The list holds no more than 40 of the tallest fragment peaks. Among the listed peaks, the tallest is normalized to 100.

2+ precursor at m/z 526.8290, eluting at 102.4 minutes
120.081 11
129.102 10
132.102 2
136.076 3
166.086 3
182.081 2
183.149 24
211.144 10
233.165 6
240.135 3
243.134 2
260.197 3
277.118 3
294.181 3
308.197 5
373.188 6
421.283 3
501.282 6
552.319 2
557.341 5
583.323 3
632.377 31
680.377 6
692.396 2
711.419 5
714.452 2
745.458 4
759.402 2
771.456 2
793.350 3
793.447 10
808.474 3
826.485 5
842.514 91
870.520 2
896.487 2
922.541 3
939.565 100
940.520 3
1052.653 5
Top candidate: LPPLPFQKL
Chance of being right: 99%
Modified residues: none; Chemical formula: C53H85N11O11; Calculated monoisotopic mass: 1051.6430 Da; Intensity explained: 81%; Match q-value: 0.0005; Protein: Hypermethylated in cancer 1 protein (HIC1, Q14526); Location: 289-297; Measured neutral mass: 1051.643 Da
Identified fragments:
120.08	imm. F
132.10	y1
183.15	a2
211.14	b2
260.20	y2
308.20	b3
373.19	int(PFQ)
421.28	b4
501.28	int(PFQK)
552.32	int(PPLPF)
583.32	int(PLPFQ)
632.38	y5
680.38	int(PPLPFQ)
711.42	int(PLPFQK)
745.46	y6
842.51	y7
922.54	y8-NH3
939.57	y8
1052.65	precursor

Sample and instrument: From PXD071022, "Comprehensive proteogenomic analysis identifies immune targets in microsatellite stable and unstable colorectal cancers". The specimen is from Homo sapiens. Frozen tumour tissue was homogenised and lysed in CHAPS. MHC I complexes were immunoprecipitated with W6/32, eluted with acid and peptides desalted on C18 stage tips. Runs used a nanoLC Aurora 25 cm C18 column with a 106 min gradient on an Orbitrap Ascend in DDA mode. Enzyme field: none; sample not digested. The peptides were measured on Orbitrap Ascend.